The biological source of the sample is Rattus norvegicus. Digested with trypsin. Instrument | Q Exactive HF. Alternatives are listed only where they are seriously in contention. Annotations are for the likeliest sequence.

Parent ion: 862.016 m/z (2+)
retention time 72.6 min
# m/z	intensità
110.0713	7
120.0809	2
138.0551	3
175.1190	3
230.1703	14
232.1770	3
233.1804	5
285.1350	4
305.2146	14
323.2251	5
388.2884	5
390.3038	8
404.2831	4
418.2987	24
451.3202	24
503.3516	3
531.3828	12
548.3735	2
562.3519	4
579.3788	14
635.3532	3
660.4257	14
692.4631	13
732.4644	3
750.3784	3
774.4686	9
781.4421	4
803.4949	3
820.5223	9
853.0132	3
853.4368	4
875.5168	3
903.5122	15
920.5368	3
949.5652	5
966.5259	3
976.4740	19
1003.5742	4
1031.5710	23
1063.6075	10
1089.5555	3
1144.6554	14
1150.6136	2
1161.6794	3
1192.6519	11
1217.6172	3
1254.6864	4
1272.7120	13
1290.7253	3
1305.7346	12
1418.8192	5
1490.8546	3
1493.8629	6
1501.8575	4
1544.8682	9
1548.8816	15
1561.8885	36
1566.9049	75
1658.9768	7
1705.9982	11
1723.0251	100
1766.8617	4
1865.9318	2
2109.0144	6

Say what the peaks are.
{"451.32": "y1 +K[+304.2071]", "579.38": "y2 +Q", "692.46": "y3 +L", "820.52": "y4 +Q", "949.57": "y5 +E", "1063.61": "y6 +N", "1192.65": "y7 +E", "1305.73": "y8 +L", "418.30": "b1 +[+304.2071]-L", "531.38": "b2 +L", "660.43": "b3 +E", "774.47": "b4 +N", "903.51": "b5 +E", "1031.57": "b6 +Q", "1144.66": "b7 +L", "1272.71": "b8 +Q", "562.35": "y2-NH3", "803.49": "y4-NH3", "390.30": "a1", "875.52": "a5", "1003.57": "a6", "853.01": "precursor-H2O 2+", "1723.03": "precursor", "305.21": "cleaved tag"}

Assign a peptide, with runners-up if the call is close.
1. [+304.2071]-LLENEQLQK[+304.2071]: 0.99

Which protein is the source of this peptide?
GRIP and coiled-coil domain-containing protein 2 (Gcc2, D3ZZL9), residues 734 to 742.

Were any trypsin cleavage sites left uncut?
Missed sites: 0.

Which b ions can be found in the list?
b1, b2, b3, b4, b5, b6, b7 and b8.